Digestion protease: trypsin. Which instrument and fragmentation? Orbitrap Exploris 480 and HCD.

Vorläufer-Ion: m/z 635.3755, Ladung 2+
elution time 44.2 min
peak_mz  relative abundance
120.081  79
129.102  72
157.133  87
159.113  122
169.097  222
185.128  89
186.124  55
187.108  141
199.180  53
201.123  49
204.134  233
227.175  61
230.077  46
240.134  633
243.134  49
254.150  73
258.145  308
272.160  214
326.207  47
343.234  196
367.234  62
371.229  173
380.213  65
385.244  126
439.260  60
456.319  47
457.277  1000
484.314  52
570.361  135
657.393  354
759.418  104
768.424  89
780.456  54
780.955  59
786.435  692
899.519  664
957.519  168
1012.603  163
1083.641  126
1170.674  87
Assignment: VSALLESLPGVGK (prob. 99%)
Elemental formula: C57H100N14O18 | Theoretical neutral mass: 1268.7340 Da | Mass error: +1.9 ppm | Measured neutral mass: 1268.736 Da
Fragment ions:
204.134 → y2 +GK
457.277 → y5 +PGV
570.361 → y6 +L
657.393 → y7 +S
786.435 → y8 +E
899.519 → y9 +L
1012.603 → y10 +L
1083.641 → y11 +A
1170.674 → y12 +S
187.108 → b2 +VS
258.145 → b3 +A
371.229 → b4 +L
484.314 → b5 +L
129.102 → y1-H2O
186.124 → y2-H2O
768.424 → y8-H2O
169.097 → b2-H2O
240.134 → b3-H2O
159.113 → a2
343.234 → a4
456.319 → a5
157.133 → int. AL-CO
185.128 → int. AL
199.180 → int. LL-CO
201.123 → int. SL
227.175 → int. LL
243.134 → int. LE
254.150 → int. PGV
272.160 → int. SAL
367.234 → int. LPGV
385.244 → int. SALL